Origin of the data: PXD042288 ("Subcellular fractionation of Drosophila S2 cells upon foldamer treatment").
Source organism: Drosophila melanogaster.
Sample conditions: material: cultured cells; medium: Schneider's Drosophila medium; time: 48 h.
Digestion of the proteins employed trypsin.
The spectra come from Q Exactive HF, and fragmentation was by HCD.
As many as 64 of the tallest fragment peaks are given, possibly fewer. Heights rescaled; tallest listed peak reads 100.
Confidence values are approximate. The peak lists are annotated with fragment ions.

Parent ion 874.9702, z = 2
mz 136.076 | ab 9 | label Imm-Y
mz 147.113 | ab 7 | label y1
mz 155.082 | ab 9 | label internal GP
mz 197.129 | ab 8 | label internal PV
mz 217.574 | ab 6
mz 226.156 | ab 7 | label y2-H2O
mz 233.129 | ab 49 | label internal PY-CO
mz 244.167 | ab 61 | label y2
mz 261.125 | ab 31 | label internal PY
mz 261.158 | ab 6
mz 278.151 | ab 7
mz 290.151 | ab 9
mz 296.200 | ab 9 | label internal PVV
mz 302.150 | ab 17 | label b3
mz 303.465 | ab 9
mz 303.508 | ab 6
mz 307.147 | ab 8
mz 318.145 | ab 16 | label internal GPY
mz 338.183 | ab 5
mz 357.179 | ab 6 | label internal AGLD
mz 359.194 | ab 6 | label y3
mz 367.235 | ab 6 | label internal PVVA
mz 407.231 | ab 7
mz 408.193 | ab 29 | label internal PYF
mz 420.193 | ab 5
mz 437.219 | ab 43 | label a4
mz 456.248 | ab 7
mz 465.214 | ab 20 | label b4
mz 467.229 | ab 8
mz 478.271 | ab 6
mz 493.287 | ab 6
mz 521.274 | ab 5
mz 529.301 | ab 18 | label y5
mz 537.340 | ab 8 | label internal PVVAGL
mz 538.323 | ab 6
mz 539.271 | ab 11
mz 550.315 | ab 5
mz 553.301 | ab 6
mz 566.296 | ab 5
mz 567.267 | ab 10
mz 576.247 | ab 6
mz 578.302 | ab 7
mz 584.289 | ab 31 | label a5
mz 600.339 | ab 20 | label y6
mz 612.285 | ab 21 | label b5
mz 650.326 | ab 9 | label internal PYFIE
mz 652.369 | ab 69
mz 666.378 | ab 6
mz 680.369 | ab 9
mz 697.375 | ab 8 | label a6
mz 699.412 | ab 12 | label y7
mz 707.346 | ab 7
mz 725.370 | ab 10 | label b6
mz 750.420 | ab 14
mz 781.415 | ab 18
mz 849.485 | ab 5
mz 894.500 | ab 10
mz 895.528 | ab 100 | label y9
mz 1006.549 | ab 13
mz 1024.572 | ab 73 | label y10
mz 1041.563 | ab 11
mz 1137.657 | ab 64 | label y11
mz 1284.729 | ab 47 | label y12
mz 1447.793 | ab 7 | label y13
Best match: FGPYFIEPVVAGLDPK
Conf.: 99%
Mods: none; Calculated mass: 1747.9185 Da; Precursor mass error: +4.2 ppm; Bond coverage: 11 of 15; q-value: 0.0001; Protein's organism: Drosophila melanogaster; Measured neutral mass: 1747.926 Da; Residues the ladder does not order: F1-P3, P8-V9, G12-L13